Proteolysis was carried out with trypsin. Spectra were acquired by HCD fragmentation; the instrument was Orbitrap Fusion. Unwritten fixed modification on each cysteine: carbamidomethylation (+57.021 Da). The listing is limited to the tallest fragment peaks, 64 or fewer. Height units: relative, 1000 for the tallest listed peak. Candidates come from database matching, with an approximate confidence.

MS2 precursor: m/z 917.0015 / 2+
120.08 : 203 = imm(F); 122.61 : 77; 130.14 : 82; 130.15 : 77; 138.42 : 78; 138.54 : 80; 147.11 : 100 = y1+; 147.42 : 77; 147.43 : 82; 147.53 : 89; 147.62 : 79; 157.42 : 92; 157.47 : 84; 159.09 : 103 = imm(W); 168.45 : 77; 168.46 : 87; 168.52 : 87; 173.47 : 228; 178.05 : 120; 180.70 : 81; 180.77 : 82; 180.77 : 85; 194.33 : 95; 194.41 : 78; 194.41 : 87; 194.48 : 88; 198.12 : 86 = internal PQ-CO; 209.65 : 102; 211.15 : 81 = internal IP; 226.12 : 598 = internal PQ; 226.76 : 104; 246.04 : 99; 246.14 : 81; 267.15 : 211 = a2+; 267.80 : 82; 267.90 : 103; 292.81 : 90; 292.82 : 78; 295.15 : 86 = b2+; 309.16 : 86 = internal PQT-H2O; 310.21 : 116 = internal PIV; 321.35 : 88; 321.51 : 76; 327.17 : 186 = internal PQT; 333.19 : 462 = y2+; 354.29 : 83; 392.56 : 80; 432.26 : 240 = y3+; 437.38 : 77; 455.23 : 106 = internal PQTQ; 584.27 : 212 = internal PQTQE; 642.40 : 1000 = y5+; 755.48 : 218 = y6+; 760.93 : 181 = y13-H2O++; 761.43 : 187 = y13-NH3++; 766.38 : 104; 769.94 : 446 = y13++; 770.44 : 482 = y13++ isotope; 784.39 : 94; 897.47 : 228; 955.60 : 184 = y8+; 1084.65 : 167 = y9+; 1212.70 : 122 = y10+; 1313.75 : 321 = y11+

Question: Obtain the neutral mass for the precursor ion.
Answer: The calculation (m/z − 1.00728) × 2 returns 1831.988 Da.

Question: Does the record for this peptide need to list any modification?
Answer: No, there is none to report.

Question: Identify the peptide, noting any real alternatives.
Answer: FFPQTQESIIPIVWK [secure]

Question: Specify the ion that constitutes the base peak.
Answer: The m/z 642.40 peak is y5+, meaning the last 5 residues (PIVWK), charge 1+.

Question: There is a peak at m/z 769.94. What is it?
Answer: At m/z 769.94: y13++, corresponding to the last 13 residues (PQTQESIIPIVWK), charge 2+.

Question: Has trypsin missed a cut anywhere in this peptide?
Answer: There are none.

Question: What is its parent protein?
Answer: Peptidyl-prolyl cis-trans isomerase ppiD (ppiD, Q1Q206, Kuenenia stuttgartiensis), residues 64 to 78.